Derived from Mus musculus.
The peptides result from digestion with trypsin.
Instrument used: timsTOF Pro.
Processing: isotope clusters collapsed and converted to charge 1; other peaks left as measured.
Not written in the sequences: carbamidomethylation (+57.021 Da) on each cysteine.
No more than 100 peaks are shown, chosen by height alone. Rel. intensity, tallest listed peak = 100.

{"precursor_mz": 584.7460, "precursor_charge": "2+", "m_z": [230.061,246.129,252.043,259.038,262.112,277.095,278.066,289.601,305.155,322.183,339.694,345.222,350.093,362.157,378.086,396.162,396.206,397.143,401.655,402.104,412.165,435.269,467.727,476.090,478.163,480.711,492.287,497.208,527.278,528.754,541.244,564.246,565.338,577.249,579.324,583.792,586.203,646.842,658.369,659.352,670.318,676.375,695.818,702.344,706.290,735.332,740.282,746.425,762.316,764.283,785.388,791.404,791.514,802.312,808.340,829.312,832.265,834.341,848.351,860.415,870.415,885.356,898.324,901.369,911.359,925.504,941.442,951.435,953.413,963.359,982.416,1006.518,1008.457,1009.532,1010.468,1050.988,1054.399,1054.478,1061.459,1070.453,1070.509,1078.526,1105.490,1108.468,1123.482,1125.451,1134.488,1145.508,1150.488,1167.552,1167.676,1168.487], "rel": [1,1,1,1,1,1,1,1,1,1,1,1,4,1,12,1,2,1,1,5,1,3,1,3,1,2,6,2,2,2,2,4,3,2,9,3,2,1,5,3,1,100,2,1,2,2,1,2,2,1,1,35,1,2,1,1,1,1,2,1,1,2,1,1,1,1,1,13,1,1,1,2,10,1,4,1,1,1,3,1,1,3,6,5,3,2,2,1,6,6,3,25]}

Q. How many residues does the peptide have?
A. Number of residues: 10.

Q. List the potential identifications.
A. CGCDPSGLFR (near certain)

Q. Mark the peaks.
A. 676.375: y6; 791.404: y7; 1168.487: precursor; 951.435: y8; 378.086: b3; 1008.457: y9; 579.324: y5; 492.287: y4; 658.369: y6-H2O; 350.093: a3; 659.352: y6-NH3; 435.269: y3; 396.206: y7++; 322.183: y2; 305.155: y2-NH3

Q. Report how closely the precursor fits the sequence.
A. Theoretical m/z 584.7473; mass error -2.3 ppm.

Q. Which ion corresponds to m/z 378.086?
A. The ion b3 gives the peak at m/z 378.086; it corresponds to the first 3 residues (CGC), charge 1+.